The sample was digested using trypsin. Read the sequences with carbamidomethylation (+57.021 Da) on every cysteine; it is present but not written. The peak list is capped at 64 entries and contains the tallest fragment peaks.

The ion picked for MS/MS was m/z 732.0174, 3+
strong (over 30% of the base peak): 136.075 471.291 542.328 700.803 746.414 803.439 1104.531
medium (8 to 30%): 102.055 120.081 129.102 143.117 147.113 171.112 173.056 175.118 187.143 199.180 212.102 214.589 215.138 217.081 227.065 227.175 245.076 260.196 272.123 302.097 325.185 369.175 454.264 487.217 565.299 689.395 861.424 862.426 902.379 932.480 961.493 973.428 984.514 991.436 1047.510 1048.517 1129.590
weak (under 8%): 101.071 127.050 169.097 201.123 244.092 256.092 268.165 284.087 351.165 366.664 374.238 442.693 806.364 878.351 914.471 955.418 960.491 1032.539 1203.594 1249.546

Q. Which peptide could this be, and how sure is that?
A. IIDGM[+15.9949]GESTAVGDEGGFAPNLK (99%)

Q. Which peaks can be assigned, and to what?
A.
m/z 147.113: y1
m/z 260.196: y2
m/z 374.238: y3
m/z 471.291: y4
m/z 542.328: y5
m/z 689.395: y6
m/z 746.414: y7
m/z 803.439: y8
m/z 932.480: y9
m/z 1047.510: y10
m/z 1104.531: y11
m/z 1203.594: y12
m/z 227.175: b2
m/z 991.436: b10
m/z 129.102: y1-H2O
m/z 454.264: y4-NH3
m/z 914.471: y9-H2O
m/z 973.428: b10-H2O
m/z 199.180: a2
m/z 143.117: AV-CO internal
m/z 169.097: AP internal
m/z 171.112: AV internal
m/z 173.056: DG internal
m/z 212.102: PN internal
m/z 217.081: ES internal
m/z 227.065: DE-H2O internal
m/z 244.092: EGG internal
m/z 245.076: DE internal
m/z 272.123: VGD internal
m/z 284.087: GDE-H2O internal
m/z 302.097: GDE internal
m/z 325.185: PNL internal
m/z 102.055: immonium E
m/z 120.081: immonium F
m/z 1048.517: y10 iso1